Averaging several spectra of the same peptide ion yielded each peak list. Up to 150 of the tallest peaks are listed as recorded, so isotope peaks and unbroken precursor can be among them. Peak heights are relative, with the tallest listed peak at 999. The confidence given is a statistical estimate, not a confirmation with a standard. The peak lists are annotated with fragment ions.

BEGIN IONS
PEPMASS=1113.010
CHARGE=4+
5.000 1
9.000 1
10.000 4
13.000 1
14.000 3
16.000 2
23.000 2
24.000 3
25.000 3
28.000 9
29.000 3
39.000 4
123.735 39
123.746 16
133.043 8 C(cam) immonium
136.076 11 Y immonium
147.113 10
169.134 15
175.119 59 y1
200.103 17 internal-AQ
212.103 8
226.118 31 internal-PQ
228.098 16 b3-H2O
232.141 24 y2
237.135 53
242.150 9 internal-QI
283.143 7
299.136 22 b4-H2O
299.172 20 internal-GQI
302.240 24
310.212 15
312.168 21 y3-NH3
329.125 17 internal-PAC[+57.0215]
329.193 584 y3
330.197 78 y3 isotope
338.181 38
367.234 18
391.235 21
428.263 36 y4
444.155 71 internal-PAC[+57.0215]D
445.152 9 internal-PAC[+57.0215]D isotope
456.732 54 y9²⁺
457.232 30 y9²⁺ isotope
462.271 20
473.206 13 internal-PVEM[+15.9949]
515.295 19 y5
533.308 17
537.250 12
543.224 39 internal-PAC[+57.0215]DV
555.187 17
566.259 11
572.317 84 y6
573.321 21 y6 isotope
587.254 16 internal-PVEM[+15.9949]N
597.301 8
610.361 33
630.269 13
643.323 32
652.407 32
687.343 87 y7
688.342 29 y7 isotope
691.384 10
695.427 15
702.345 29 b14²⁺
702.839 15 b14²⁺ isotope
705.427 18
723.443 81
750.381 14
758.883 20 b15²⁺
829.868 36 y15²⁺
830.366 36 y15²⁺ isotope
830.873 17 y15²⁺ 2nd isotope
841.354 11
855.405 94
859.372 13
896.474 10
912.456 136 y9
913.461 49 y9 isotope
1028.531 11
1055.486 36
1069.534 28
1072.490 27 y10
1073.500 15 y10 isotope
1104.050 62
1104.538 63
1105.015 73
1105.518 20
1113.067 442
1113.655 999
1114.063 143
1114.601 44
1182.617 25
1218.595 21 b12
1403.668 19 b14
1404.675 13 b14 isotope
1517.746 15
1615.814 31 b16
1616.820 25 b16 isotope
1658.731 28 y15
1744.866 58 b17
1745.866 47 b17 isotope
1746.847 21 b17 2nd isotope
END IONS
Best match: GSTAQGGVIHFYGQIVEPAC[+57.0215]DVSTQSTPVEM[+15.9949]NC[+57.0215]PQN[+0.9840]GSVPGR
Reliability: 0.90
Chemical formula: C186H290N54O67S3

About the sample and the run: Derived from Escherichia coli. Fragmentation technique: HCD.